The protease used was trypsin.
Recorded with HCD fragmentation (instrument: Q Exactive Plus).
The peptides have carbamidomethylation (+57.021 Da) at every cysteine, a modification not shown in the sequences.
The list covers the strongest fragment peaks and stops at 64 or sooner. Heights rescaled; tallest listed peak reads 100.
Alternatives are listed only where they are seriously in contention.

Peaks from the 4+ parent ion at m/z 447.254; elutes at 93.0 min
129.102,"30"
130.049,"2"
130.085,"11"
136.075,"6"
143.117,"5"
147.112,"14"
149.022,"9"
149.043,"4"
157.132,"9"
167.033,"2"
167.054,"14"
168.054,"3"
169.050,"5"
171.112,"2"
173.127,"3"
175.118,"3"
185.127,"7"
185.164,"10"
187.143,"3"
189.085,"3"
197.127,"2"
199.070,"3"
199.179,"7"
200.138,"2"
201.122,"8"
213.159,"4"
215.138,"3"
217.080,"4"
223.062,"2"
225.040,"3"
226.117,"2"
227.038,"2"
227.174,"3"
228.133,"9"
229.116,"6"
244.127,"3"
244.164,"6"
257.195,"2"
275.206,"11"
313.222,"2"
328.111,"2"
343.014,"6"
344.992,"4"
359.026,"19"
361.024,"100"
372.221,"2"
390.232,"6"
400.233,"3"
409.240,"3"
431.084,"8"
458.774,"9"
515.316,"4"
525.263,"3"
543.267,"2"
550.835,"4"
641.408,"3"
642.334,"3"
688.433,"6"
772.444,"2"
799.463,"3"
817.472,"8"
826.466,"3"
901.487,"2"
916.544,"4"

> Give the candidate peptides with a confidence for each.
GGLIDTEALVEGLKDKK, 99%

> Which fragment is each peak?
147.112 -> y1+, 275.206 -> y2+, 390.232 -> y3+, 688.433 -> y6+, 817.472 -> y7+, 409.240 -> y7++, 916.544 -> y8+, 458.774 -> y8++, 515.316 -> y9++, 550.835 -> y10++, 228.133 -> b3+, 129.102 -> y1-H2O+, 130.085 -> y1-NH3+, 257.195 -> y2-H2O+, 372.221 -> y3-H2O+, 799.463 -> y7-H2O+, 400.233 -> y7-H2O++, 200.138 -> a3+

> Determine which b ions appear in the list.
b3.

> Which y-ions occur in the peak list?
y1, y2, y3, y6, y7, y8, y9 and y10.